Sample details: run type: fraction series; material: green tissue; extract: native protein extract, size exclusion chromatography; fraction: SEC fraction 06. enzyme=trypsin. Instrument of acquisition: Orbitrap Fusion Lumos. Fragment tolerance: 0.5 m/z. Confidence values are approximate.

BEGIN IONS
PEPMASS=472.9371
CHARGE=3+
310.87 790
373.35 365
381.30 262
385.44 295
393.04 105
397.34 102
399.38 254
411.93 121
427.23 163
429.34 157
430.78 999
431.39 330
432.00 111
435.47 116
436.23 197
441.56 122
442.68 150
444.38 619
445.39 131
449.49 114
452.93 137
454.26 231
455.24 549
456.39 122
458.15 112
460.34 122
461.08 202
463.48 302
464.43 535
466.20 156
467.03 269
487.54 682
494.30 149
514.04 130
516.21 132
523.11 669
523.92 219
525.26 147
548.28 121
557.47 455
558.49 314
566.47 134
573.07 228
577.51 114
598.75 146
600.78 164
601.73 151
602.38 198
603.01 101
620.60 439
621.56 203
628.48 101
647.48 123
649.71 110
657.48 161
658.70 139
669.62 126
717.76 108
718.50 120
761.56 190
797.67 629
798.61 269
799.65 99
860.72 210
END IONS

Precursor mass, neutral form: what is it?
Using (m/z − 1.00728) × 3, the mass is 1415.789 Da.

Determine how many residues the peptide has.
The peptide has 14 residues.

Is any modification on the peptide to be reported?
None.

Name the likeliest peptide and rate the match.
HGDGPLALVLAPTR (confidence 99%)

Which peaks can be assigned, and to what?
mz,ion
373.35,y3
381.30,b8²⁺
385.44,y7²⁺
430.78,b9²⁺
444.38,y4
445.39,y4 isotope
464.43,b5
487.54,b10²⁺
523.11,b11²⁺
557.47,y5
761.56,b8

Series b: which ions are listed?
b5, b8, b9, b10 and b11.

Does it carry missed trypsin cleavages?
Missed cleavages: none.

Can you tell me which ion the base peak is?
Identity of m/z 430.78: b9²⁺ - the first 9 residues (HGDGPLALV), charge 2+.